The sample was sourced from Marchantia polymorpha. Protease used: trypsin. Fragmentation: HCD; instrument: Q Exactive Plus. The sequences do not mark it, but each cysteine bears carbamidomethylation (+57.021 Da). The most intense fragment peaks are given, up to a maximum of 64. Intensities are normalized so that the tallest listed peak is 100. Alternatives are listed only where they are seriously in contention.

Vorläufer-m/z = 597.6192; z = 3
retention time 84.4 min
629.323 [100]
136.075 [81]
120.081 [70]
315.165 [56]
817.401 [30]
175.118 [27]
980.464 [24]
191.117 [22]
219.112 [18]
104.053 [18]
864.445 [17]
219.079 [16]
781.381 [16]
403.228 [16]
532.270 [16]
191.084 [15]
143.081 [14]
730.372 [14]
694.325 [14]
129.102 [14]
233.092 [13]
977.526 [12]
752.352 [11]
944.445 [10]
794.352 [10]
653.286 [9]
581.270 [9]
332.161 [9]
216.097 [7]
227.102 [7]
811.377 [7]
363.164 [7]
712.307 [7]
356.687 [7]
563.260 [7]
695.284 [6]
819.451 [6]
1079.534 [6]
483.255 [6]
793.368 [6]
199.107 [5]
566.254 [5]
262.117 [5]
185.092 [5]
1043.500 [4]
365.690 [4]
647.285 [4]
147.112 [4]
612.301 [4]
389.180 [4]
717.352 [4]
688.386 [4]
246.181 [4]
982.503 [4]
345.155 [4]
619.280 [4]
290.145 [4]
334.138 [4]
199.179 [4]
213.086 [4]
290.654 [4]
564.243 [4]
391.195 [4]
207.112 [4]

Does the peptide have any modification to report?
Nope.

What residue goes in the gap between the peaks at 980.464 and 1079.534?
The peaks are 99.070 apart, matching valine (V) with residue mass 99.068.

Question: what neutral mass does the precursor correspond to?
M = (m/z − 1.00728) × 3 = 1789.836 Da.

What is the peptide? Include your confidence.
FAFNTMVYSTPEIDR
Posterior probability: 99%

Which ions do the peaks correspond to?
104.053 [imm(M)] | 120.081 [imm(F)] | 136.075 [imm(Y)] | 175.118 [y1] | 191.117 [a2] | 199.107 [int. TP] | 216.097 [int. NT] | 219.112 [b2] | 227.102 [int. PE] | 262.117 [int. FN] | 290.145 [y2] | 315.165 [y5(2+)] | 332.161 [int. TMV] | 345.155 [int. FNT-18] | 356.687 [y6-18(2+)] | 363.164 [int. FNT] | 365.690 [y6(2+)] | 403.228 [y3] | 532.270 [y4] | 563.260 [b5-18] | 564.243 [b5-17] | 581.270 [b5] | 612.301 [y5-17] | 629.323 [y5] | 695.284 [b6-17] | 712.307 [b6] | 730.372 [y6] | 793.368 [b7-18] | 794.352 [b7-17] | 811.377 [b7] | 817.401 [y7] | 980.464 [y8] | 1079.534 [y9]

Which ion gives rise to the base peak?
The signal at m/z 629.323 is annotated y5: the last 5 residues (PEIDR), charge 1+.